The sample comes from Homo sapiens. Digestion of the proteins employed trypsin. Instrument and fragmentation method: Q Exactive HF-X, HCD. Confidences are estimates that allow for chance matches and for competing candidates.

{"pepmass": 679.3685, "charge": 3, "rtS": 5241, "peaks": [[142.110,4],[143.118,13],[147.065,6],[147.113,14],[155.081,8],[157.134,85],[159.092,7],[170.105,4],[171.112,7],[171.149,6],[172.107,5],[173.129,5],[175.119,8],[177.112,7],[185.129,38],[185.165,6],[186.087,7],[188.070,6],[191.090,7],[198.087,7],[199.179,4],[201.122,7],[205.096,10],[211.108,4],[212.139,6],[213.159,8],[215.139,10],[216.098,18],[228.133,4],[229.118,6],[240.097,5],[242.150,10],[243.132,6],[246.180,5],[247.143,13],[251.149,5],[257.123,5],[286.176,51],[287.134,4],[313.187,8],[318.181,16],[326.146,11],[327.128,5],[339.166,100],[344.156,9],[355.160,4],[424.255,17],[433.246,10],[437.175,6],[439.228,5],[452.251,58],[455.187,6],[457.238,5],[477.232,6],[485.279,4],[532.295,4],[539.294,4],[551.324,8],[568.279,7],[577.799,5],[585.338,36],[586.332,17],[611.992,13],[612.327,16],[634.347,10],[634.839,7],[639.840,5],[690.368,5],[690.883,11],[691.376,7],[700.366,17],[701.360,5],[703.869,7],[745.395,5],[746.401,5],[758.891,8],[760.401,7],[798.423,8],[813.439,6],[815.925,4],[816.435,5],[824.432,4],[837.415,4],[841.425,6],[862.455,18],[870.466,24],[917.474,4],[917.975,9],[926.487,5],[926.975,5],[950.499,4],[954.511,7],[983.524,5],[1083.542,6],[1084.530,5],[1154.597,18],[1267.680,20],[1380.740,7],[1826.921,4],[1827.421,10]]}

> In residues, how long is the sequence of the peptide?
The peptide is 18 residues long.

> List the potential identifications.
  ALQGASQIIAEIRETHLW (99%)

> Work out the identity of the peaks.
a2 157.134; imm. W 159.092; b2 185.129; internal GAS-H2O 198.087; y1 205.096; internal GAS 216.098; internal QGA 257.123; internal ASQ 287.134; b3 313.187; y2 318.181; internal QGAS 344.156; y9 2+ 577.799; y10 2+ 634.347; y11 2+ 690.883; y12-NH3 2+ 746.401; y13 2+ 798.423; y6 841.425; y15 2+ 862.455; y16-H2O 2+ 917.474; y16-NH3 2+ 917.975; y16 2+ 926.487; y7 954.511; y8 1083.542; y9 1154.597; y10 1267.680; y11 1380.740
Looks chimeric with: LAYELYTEALGIDPNNIK, 3+, precursor 679.69. Ions: y1 147.113; b4 477.232; y5 585.338; y7 813.439; y8 870.466